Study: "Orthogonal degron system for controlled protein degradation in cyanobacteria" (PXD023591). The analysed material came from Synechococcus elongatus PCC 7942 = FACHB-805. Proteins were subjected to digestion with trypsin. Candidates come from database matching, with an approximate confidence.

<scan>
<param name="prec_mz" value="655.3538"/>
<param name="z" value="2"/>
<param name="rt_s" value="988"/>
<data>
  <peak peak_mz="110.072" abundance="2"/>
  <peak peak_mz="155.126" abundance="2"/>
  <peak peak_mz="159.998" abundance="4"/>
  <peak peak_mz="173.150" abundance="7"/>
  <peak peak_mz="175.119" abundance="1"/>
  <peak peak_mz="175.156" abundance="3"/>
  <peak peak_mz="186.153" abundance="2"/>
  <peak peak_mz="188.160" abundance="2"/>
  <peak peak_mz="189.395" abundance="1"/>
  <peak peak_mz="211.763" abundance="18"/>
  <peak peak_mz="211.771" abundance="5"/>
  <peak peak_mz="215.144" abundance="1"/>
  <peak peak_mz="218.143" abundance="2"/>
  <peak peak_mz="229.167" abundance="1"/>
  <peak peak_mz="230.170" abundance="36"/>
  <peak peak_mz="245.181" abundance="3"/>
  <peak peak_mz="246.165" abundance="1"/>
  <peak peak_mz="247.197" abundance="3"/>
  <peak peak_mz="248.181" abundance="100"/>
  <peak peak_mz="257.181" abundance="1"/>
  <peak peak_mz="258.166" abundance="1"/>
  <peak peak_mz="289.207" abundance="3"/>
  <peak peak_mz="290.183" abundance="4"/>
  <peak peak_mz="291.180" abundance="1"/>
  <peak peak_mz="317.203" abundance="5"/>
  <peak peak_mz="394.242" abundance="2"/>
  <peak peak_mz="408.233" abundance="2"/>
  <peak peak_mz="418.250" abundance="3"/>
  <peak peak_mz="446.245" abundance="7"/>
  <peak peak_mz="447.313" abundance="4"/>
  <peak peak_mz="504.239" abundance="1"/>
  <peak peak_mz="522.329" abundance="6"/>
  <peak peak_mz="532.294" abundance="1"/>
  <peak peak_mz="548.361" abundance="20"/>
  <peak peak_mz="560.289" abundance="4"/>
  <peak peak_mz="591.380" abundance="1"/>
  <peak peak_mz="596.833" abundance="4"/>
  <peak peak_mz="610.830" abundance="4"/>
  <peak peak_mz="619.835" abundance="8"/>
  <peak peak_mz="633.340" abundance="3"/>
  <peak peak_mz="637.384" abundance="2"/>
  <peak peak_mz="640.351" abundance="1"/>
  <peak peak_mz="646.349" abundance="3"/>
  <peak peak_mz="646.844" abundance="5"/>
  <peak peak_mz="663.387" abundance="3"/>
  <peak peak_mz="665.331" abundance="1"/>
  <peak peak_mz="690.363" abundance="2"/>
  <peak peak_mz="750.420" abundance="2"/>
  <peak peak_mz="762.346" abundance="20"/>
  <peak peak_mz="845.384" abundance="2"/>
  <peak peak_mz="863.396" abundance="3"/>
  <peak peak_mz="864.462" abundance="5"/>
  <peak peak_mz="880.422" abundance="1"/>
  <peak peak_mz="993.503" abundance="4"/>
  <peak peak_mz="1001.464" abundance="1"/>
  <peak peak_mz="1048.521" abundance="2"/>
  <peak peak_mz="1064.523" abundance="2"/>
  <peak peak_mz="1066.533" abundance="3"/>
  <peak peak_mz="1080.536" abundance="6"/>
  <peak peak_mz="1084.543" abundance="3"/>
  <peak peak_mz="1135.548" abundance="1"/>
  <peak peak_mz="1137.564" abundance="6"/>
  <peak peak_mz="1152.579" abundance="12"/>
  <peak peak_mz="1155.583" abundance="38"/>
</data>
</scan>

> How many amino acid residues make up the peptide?
It contains 8 residues.

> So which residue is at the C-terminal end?
That is alanine (A).

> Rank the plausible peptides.
(tmt)-SENSDTK(tmt)A
ID confidence: 99%

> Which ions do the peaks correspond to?
230.17 cleaved tag, 548.36 y3, 762.35 b5, 446.25 b2, 317.20 b1, 864.46 y6, 646.84 precursor-NH3^2+, 560.29 b3, 993.50 y7, 447.31 y2, 610.83 b7^2+, 418.25 a2, 663.39 y4, 646.35 precursor-H2O^2+, 289.21 a1, 863.40 b6, 750.42 y5, 845.38 b6-H2O, 532.29 a3

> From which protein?
Uncharacterized protein (Synpcc7942_0293, Q31RJ4), residues 105 to 112.